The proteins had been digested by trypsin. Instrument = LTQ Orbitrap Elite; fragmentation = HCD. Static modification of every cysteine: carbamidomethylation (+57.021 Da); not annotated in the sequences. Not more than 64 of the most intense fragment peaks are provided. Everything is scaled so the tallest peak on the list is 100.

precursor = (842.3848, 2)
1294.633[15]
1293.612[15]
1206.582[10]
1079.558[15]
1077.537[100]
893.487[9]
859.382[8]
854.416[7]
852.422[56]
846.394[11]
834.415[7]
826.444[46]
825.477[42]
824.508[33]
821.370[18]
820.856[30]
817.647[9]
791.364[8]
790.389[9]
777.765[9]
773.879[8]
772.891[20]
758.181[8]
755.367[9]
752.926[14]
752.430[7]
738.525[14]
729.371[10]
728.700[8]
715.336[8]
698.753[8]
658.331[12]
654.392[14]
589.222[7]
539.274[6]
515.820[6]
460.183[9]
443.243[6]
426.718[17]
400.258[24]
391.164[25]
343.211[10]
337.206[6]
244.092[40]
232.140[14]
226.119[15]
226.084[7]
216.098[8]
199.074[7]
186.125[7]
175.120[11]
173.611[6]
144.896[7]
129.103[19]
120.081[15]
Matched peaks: y1 at 175.120, y3 at 343.211, y7 at 755.367, y8 at 852.422, y8²⁺ at 426.718, y10 at 1077.537, y10²⁺ at 539.274, y11 at 1206.582, y12 at 1293.612, b2 at 244.092, b3 at 391.164, y8-H2O at 834.415, b2-H2O at 226.084, b4-H2O at 460.183, b5-H2O at 589.222, a2 at 216.098, PQ internal at 226.119, immonium F at 120.081
Proposed peptide: NEFSEPQPPEADAPR
Match probability: 99%
Next best: none
Modified residues: none | Molecular formula: C72H106N20O27 | Theoretical neutral mass: 1682.7536 Da | Precursor error: +0.8 ppm | Cleavages seen: 8 of 14 | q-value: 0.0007 | Order not shown by the fragments: N1-E2, P6-Q7, P9-D12, A13-P14